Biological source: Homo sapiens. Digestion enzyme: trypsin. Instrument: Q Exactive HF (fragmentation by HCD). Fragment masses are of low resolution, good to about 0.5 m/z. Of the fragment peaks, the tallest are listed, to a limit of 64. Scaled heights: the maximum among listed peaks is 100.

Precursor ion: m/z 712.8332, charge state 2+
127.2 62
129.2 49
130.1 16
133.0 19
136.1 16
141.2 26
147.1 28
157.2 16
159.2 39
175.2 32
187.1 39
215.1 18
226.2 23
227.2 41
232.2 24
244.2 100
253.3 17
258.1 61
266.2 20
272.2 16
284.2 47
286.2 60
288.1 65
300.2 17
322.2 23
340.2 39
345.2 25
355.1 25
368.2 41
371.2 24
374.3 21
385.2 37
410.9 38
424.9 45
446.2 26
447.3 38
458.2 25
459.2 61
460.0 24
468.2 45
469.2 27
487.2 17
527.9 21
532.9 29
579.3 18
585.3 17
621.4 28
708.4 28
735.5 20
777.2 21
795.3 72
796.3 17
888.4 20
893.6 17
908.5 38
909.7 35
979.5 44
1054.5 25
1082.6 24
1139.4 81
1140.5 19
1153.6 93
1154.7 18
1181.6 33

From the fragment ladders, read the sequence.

A precursor at m/z 712.8332 with charge 2+ means a neutral mass of 1423.652 Da.

Start at 19.018 (water plus a proton) and follow the y series from the C-terminus:
y1 147.1: +128.1 = K/Q
y2 284.2: +137.1 = H
y3 371.2: +87.0 = S
y4 458.2: +87.0 = S
y5 621.4: +163.2 = Y
y6 708.4: +87.0 = S
y7 795.3: +86.9 = S
y8 908.5: +113.2 = L/I
y9 979.5: +71.0 = A
y10 1139.4: +159.9 = C(+57.02)
Delta (MH+ - last y): 285.3 = a mass that would fit E + R, or V + W

Here is the b series, read from the N-terminus and starting from a proton (1.007):
b2 286.2: +285.2 = a mass that would fit E + R, or V + W
b3 446.2: +160.0 = C(+57.02)
b(n) 1054.5: +608.3 = a gap, left open
The gap from the last b ion to the whole peptide (MH+, less water) is 352.1, which corresponds to a gap, left open

Putting the steps together: [285.2 Da]C[Carbamidomethyl]ALSSYSSH(K/Q). This is not a full sequence. L = Leu or Ile.

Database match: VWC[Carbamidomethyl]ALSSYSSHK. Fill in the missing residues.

285.2: VW, 285.148 by calculation
The whole peptide comes to 1423.655 Da, against 1423.652 measured.

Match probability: 99%
Fragment annotation: y1 (147.1) | y2 (284.2) | y3 (371.2) | y4 (458.2) | y5 (621.4) | y6 (708.4) | y7 (795.3) | y8 (908.5) | y9 (979.5) | y10 (1139.4) | b2 (286.2) | b3 (446.2) | b9 (1054.5) | y1-H2O (129.2) | y2-H2O (266.2) | a2 (258.1) | immonium Y (136.1) | immonium W (159.2) | y7 isotope (796.3) | y10 isotope (1140.5)